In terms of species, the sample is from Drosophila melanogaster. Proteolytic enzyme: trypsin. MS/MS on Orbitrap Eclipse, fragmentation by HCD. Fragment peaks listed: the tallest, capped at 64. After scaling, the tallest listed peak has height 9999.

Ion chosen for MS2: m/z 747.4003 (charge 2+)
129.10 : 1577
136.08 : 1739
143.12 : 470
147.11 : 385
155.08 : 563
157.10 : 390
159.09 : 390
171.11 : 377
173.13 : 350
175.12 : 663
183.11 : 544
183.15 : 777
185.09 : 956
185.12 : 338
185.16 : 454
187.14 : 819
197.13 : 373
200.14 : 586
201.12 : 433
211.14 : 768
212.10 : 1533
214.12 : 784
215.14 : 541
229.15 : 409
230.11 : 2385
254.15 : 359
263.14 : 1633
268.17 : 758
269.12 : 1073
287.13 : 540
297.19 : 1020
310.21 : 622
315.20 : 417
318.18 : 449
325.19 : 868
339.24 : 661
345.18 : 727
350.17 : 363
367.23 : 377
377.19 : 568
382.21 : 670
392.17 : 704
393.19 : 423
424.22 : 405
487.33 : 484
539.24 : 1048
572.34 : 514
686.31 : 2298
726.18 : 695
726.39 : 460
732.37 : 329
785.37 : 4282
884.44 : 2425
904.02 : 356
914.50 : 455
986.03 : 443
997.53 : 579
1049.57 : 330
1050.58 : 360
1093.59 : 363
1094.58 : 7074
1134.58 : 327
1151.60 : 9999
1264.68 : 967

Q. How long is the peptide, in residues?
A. 14 residues.

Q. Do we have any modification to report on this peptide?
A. Yes, list carbamidomethylation on C13.

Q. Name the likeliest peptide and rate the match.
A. GATIGPLVVFFGC[Carbamidomethyl]R
Chance of being right: 99%
Close rivals: none

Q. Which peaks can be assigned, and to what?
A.
- 175.12: y1+
- 392.17: y3+
- 539.24: y4+
- 686.31: y5+
- 785.37: y6+
- 884.44: y7+
- 997.53: y8+
- 1094.58: y9+
- 1151.60: y10+
- 1264.68: y11+
- 230.11: b3+
- 212.10: b3-H2O+
- 325.19: b4-H2O+
- 382.21: b5-H2O+
- 143.12: int. IG-CO
- 155.08: int. GP
- 171.11: int. IG
- 183.15: int. PL-CO
- 187.14: int. TI-CO
- 197.13: int. TI-H2O
- 211.14: int. PL
- 215.14: int. TI
- 268.17: int. IGP
- 310.21: int. PLV
- 367.23: int. GPLV

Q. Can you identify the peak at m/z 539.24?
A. m/z 539.24 corresponds to y4+, i.e. the last 4 residues (FGCR), charge 1+.

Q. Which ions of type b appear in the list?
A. b3.

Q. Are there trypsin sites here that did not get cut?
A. There are none.